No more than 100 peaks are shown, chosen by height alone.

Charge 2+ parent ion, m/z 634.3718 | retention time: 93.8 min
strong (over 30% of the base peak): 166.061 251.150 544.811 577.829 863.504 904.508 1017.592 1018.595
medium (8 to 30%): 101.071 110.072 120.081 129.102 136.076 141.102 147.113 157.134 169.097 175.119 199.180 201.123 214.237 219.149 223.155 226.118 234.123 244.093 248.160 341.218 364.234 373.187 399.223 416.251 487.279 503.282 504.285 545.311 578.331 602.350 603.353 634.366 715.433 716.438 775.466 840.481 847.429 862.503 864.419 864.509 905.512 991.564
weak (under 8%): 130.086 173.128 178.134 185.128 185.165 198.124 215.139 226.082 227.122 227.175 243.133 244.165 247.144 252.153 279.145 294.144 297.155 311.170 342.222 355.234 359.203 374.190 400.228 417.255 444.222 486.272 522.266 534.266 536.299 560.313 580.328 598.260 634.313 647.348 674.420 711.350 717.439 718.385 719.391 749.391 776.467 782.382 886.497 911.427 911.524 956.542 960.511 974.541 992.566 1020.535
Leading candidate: IHLETSSVLIR
Assignment confidence: 0.99
PTMs: none
Error: -0.4 ppm
Share of listed intensity explained: 37%
Observed mass: 1266.729 Da
Annotation:
* 110.072 = Imm-H
* 175.119 = y1+
* 223.155 = a2+
* 251.150 = b2+
* 252.153 = b2+ M+1
* 364.234 = b3+
* 577.829 = y10++
* 578.331 = y10++ M+1
* 674.420 = y6+
* 775.466 = y7+
* 776.467 = y7+ M+1
* 886.497 = y8-H2O+
* 904.508 = y8+
* 905.512 = y8+ M+1
* 1017.592 = y9+
* 1018.595 = y9+ M+1

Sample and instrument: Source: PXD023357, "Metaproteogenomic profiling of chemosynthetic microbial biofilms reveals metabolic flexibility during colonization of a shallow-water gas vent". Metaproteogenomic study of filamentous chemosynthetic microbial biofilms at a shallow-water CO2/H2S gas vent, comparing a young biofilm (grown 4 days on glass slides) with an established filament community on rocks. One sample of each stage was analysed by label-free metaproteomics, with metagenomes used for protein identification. Enzyme: trypsin.